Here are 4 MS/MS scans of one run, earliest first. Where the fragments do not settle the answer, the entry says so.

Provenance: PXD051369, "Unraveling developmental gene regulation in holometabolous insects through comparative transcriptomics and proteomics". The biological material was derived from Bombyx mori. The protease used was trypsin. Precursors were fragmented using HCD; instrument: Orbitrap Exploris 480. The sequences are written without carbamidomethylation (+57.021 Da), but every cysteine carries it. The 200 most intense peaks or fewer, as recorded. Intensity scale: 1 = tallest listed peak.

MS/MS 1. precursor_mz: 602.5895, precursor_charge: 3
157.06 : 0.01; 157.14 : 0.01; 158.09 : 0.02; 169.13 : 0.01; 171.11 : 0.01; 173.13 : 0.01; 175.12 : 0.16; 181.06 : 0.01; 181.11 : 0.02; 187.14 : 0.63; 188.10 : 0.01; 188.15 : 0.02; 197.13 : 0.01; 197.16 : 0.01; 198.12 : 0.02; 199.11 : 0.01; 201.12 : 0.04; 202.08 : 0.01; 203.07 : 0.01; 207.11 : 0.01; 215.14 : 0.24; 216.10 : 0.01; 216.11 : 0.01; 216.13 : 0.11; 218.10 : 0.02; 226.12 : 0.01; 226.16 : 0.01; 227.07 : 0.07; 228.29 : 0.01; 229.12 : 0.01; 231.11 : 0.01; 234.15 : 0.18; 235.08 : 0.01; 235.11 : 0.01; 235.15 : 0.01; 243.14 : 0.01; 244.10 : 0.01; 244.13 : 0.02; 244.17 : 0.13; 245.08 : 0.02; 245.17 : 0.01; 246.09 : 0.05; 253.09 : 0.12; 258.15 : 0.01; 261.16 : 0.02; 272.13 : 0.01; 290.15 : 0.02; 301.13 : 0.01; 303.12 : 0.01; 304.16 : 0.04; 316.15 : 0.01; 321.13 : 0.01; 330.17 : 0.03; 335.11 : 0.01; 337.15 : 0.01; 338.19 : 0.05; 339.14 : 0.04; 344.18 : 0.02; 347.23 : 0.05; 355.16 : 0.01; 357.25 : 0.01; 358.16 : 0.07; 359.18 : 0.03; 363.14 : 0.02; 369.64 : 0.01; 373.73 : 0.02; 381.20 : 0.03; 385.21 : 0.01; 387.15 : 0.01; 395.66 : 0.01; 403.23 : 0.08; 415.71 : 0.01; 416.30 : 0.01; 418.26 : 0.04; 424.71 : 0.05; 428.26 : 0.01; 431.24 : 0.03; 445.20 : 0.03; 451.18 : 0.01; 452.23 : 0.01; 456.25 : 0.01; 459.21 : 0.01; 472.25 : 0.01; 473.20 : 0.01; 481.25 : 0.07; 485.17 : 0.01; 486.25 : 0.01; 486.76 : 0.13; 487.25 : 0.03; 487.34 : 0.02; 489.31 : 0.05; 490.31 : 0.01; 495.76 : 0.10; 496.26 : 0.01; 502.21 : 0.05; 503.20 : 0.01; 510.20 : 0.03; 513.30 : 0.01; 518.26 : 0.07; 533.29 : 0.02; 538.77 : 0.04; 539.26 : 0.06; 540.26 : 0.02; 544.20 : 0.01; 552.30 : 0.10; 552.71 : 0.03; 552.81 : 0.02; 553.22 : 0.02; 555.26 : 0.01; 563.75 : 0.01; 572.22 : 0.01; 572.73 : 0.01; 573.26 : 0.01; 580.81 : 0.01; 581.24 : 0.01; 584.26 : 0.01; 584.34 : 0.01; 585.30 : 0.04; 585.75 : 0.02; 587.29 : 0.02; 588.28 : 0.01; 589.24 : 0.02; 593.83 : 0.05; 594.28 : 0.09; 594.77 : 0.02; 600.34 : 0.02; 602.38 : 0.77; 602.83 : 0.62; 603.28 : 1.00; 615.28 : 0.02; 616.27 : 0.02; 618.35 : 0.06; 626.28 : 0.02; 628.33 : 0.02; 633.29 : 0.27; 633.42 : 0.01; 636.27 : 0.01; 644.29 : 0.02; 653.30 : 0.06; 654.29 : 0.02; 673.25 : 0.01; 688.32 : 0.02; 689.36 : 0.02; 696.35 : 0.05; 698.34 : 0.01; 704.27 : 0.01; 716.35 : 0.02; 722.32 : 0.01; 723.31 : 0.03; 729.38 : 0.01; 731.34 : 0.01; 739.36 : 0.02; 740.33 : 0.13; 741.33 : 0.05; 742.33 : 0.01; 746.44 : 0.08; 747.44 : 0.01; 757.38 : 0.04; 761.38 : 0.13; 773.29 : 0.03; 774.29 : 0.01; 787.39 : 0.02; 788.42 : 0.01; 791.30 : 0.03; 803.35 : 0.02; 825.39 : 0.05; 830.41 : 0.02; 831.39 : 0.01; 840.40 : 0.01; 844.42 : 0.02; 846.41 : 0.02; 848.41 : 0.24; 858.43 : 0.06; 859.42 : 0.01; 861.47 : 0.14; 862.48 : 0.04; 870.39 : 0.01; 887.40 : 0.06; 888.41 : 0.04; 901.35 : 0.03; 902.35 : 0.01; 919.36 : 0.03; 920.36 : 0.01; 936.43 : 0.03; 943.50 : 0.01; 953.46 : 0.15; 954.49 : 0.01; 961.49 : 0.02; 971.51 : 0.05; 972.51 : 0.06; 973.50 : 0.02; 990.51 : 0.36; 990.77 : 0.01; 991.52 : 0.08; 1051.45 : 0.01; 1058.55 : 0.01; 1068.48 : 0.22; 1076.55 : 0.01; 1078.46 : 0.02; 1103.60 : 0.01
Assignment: NSHYSN[+0.9840]SQFSNSNYR (fairly confident)
Peaks accounted for:
y1 175.12
y6 740.33
y4 539.26
y5 653.30
y7 887.40
y6 M+1 741.33
b4 502.21
y2 338.19
b3 339.14
b8-H2O 901.35
b8 919.36
y6-NH3 723.31
b7-H2O 773.29
b7 791.30
y1-NH3 158.09
b5 589.24
y4 M+1 540.26
y5-NH3 636.27
b2 202.08
y3 452.23
b8-H2O M+1 902.35
b8-H2O 2+ 451.18
b7-H2O M+1 774.29
b6 704.27
b4-NH3 485.17
y6-H2O 722.32
b8 M+1 920.36
b7-H2O 2+ 387.15
b3-H2O 321.13

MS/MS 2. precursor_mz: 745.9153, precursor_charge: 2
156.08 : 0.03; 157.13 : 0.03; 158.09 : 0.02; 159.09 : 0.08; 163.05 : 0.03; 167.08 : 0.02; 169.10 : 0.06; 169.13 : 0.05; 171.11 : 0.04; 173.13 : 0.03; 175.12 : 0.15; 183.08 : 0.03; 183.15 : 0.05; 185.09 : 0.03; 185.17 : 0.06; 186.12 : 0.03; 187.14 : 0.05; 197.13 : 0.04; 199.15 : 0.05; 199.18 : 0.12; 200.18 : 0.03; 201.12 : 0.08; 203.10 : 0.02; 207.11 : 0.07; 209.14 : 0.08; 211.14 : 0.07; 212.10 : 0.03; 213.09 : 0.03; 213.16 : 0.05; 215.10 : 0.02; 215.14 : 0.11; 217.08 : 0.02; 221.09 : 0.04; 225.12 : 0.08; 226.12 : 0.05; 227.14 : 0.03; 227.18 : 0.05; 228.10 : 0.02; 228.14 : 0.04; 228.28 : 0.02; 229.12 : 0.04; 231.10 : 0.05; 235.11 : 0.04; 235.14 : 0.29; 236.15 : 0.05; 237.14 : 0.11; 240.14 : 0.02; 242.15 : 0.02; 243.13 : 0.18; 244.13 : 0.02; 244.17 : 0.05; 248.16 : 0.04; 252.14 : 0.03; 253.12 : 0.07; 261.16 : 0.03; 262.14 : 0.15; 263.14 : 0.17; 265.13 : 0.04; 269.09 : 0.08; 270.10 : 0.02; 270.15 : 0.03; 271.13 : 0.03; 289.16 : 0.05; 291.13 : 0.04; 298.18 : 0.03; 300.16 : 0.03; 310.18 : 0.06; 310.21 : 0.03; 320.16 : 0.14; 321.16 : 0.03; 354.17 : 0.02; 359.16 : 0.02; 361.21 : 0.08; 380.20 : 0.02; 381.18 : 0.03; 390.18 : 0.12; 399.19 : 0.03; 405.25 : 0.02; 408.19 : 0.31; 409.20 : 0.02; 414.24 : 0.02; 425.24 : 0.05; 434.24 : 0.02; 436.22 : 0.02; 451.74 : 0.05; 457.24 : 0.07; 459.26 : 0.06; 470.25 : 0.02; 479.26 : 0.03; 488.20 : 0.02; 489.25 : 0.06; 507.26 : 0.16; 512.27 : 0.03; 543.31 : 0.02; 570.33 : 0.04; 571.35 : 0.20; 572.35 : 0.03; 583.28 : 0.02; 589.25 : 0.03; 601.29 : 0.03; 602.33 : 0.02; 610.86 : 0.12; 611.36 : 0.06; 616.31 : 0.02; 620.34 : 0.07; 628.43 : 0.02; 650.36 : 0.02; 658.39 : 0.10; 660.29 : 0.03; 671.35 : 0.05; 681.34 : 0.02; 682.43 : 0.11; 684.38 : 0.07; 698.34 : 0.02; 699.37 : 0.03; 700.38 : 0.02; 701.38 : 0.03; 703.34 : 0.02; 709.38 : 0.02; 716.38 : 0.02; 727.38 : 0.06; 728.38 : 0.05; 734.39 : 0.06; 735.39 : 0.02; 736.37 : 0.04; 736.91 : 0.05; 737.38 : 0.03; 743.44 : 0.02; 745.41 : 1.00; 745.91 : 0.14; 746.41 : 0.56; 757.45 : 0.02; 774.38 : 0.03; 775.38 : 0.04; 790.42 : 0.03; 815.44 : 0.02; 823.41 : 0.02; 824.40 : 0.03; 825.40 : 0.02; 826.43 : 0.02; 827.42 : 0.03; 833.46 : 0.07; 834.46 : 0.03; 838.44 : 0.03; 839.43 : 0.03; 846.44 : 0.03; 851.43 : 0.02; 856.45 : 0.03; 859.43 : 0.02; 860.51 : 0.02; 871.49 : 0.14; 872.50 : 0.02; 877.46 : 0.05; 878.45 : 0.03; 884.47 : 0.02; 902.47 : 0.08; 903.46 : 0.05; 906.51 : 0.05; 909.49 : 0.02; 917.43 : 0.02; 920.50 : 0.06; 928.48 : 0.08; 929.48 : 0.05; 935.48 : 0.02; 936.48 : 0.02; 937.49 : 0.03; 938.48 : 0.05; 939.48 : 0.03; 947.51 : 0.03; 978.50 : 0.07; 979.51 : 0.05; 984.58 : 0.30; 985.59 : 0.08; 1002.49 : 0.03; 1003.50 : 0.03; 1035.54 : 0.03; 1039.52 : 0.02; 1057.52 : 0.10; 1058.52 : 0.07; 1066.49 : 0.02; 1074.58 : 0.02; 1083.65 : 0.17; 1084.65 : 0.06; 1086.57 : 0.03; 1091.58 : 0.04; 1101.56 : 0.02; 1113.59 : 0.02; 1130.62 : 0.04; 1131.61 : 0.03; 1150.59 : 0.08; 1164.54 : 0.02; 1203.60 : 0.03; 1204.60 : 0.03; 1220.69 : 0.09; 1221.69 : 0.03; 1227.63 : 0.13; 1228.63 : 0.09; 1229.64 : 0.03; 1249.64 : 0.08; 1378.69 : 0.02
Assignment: [+42.0106]-EVHVINVSPLVDK (tentative)
Peaks accounted for:
b3 408.19
y9 984.58
y5 571.35
a2 243.13
y10 1083.65
b4 507.26
y2 262.14
y8 871.49
b3-H2O 390.18
y11 2+ 610.86
y6 658.39
y11 1220.69
y9 M+1 985.59
y3 361.21
b8-H2O 902.47
b5 620.34
b2-H2O 253.12
b7 833.46
b8 920.50
b4-H2O 489.25
y10 M+1 1084.65
y11 2+ M+1 611.36
b6 734.39
b8-H2O 2+ 451.74
precursor-H2O 2+ 736.91
b8-NH3 903.46
b10 1130.62
internal PLV 310.21
y5 M+1 572.35
a4 479.26
b7 M+1 834.46
b2 271.13
y11 M+1 1221.69
internal SPL 298.18
b3 M+1 409.20
b6-H2O 716.38
y8 M+1 872.50
b7-H2O 815.44
b10-NH3 1113.59
a3 380.20
y7 757.45
b5-H2O 602.33
y2-H2O 244.13
internal INVS 414.24

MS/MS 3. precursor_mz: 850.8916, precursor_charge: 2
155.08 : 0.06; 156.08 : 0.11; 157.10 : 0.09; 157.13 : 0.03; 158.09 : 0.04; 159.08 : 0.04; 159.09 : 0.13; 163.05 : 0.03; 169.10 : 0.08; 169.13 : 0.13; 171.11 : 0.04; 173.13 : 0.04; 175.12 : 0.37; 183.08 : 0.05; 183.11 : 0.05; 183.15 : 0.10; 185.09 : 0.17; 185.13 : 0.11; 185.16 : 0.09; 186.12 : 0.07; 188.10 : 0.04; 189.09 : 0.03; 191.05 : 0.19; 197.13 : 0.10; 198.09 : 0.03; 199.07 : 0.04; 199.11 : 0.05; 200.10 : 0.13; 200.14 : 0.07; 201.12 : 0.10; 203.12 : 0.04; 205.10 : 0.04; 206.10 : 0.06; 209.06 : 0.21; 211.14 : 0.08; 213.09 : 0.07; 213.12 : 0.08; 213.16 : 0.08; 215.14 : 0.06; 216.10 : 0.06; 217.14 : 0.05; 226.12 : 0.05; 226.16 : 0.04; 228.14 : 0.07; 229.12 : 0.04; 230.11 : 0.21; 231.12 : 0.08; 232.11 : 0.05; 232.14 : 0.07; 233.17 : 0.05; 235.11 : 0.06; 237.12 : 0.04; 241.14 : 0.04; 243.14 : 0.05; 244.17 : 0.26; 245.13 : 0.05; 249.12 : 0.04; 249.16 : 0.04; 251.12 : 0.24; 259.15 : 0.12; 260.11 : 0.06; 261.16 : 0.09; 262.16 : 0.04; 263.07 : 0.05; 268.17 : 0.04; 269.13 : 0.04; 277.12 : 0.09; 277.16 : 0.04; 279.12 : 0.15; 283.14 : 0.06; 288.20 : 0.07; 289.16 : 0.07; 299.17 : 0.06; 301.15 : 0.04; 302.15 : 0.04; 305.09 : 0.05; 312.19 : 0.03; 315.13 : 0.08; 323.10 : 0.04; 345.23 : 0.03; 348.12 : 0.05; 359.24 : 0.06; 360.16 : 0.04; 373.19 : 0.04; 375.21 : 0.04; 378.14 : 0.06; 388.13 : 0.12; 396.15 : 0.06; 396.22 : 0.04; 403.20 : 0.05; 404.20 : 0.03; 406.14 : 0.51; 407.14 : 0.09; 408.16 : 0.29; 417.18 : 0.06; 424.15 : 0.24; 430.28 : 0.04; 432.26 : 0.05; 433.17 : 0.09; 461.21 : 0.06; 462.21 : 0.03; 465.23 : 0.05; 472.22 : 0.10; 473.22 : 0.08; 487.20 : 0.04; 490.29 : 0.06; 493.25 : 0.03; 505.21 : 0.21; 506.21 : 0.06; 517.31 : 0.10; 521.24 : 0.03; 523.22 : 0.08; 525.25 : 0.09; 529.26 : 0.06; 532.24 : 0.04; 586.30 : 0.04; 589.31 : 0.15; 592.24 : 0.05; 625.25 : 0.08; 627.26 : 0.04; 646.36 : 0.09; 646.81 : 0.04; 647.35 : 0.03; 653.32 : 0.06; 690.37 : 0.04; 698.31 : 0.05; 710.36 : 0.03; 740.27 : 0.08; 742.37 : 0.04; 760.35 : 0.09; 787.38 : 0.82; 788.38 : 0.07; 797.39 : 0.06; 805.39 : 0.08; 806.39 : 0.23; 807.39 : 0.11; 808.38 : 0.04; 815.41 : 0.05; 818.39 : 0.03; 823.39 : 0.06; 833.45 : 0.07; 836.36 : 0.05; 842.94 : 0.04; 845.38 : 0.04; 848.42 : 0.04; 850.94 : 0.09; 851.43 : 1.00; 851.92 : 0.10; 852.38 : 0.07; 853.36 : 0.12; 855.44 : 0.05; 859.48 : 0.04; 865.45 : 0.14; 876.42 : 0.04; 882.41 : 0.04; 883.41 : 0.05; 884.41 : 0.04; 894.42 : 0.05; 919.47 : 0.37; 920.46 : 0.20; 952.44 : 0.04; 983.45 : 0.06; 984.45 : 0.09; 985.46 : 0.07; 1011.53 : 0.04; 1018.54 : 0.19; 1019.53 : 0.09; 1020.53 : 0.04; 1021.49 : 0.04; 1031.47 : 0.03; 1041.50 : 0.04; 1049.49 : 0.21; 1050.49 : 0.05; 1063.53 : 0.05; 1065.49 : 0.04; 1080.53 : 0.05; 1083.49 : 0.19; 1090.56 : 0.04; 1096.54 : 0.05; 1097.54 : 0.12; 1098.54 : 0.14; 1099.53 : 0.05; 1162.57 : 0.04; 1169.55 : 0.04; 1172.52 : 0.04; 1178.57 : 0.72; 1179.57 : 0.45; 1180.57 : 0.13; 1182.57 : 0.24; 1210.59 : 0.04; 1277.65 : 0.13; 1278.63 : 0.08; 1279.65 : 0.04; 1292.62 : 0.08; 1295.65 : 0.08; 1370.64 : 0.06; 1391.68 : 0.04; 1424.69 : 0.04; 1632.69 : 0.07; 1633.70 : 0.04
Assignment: EGNTVCVLCESAALR + a sodium ion in place of a proton (+21.982 Da) (site open) (fairly confident)
Peaks accounted for:
y10 1178.57
b4-H2O 406.14
y10 M+1 1179.57
y1 175.12
y8 919.47
b4 424.15
y7 806.39
b2 209.06
internal SAA 230.11
b5-H2O 505.21
y9 1018.54
b2-H2O 191.05
y10 M+2 1180.57
y11 1277.65
y7 M+1 807.39
y5 517.31
y6 646.36
b4-H2O M+1 407.14
internal SAA M+1 231.12
b5 523.22
y2 288.20
a4 396.15
b5-H2O M+1 506.21
y3 359.24
b3-H2O 305.09
y1-NH3 158.09
y4 430.28
b3 323.10

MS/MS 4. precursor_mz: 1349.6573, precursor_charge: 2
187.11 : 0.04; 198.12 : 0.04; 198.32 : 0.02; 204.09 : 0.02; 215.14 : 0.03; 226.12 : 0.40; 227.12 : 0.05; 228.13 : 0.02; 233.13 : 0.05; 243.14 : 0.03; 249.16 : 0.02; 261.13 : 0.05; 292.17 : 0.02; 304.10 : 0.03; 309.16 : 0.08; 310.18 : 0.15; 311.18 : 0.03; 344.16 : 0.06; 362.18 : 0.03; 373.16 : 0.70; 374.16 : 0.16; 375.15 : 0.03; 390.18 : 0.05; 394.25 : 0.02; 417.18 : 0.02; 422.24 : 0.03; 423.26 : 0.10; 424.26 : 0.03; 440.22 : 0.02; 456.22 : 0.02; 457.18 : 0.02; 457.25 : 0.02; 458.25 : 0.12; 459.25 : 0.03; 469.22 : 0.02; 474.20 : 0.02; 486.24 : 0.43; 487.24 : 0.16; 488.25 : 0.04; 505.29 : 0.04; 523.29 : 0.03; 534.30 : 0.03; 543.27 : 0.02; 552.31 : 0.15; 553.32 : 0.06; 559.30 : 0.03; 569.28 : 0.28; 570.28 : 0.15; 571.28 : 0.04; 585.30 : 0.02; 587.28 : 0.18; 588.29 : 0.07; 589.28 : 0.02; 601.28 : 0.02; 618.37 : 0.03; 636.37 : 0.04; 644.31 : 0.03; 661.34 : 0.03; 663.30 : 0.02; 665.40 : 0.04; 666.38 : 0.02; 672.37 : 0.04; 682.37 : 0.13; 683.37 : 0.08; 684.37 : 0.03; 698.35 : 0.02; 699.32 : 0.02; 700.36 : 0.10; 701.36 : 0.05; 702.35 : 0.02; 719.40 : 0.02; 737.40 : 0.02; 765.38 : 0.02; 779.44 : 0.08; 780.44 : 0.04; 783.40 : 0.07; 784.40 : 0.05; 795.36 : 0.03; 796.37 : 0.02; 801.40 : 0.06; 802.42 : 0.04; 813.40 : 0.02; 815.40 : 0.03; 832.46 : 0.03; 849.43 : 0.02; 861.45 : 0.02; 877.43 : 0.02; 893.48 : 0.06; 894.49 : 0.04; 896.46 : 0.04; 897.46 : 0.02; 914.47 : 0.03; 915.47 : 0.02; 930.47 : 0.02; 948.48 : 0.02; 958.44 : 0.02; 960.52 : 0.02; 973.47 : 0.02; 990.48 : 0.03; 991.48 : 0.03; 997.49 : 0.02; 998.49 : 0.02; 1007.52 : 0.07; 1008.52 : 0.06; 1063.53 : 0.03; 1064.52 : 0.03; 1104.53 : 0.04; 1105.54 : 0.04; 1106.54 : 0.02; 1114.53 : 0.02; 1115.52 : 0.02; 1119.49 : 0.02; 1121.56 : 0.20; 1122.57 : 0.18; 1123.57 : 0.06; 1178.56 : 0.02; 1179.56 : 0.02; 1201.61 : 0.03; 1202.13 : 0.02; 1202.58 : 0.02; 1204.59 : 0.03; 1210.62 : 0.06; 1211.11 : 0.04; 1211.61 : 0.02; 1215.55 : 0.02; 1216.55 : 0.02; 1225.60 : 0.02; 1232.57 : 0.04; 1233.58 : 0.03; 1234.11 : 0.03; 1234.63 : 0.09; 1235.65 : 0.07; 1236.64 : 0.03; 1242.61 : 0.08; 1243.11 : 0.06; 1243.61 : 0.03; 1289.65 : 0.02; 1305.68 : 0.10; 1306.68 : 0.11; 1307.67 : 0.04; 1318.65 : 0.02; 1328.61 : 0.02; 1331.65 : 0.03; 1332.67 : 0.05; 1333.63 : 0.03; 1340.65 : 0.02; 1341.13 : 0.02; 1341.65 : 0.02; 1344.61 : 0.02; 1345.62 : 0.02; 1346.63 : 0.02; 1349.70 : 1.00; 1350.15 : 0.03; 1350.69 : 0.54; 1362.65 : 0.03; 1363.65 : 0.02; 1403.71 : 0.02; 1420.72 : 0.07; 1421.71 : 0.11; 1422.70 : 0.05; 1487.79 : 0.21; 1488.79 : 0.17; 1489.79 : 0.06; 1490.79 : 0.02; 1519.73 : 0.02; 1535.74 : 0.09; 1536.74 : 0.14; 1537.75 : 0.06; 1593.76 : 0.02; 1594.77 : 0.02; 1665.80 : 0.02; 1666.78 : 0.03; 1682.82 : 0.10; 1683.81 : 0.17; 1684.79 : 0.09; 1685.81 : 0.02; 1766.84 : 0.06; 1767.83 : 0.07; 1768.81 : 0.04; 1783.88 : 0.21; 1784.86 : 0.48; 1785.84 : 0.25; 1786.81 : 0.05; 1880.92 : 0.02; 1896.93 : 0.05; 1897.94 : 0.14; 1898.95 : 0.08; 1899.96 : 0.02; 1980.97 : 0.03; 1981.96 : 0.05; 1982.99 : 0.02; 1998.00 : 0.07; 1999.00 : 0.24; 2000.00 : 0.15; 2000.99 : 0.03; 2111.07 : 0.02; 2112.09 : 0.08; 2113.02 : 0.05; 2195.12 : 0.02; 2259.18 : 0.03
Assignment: DVPQM[+15.9949]ITITFDDAINNNNIELYK with an M+1 precursor (fairly confident)
Peaks accounted for:
internal PQM[+15.9949] 373.16
internal PQM[+15.9949]I 486.24
y17 M+1 1999.00
y15 1783.88
y9 1121.56
internal PQM[+15.9949]IT 587.28
y9 M+1 1122.57
internal PQM[+15.9949] M+1 374.16
internal PQM[+15.9949]I M+1 487.24
y2 310.18
y4 552.31
y17 M+2 2000.00
y16 M+1 1897.94
y13 M+1 1536.74
y11 M+1 1306.68
y12 M+1 1421.71
y3 423.26
y14 1682.82
y11 1305.68
y13 1535.74
y10 1234.63
y6 779.44
y16 M+2 1898.95
y18 M+1 2112.09
y15-NH3 M+1 1767.83
y8 1007.52
y17 1998.00
internal PQM[+15.9949]IT M+1 588.29
y12 1420.72
y13 M+2 1537.75
y9 M+2 1123.57
y7 893.48
y8 M+1 1008.52
internal M[+15.9949]IT-H2O 344.16
y15-NH3 1766.84
y17-NH3 M+1 1981.96
y16 1896.93
y5 665.40
y9-NH3 1104.53
y6 M+1 780.44
y7 M+1 894.49
a2 187.11
y9-NH3 M+1 1105.54
internal PQM[+15.9949]I M+2 488.25
b8-H2O 896.46
internal M[+15.9949]IT 362.18
y17 M+3 2000.99
y3 M+1 424.26
y4-H2O 534.30
y17-NH3 1980.97
y8-NH3 990.48
b8 914.47
y8-NH3 M+1 991.48
y2 M+1 311.18
internal PQM[+15.9949]IT M+2 589.28
y18 2111.07
internal NNNN 457.18
y12-NH3 2+ 702.35
b8 M+1 915.47
b4 440.22
y12-NH3 1403.71
precursor-NH3 2+ 1340.65
y14-NH3 1665.80
y2-H2O 292.17
y9-NH3 M+2 1106.54
b9-H2O 997.49
internal INNN 456.22
b9-H2O M+1 998.49
y16 M+3 1899.96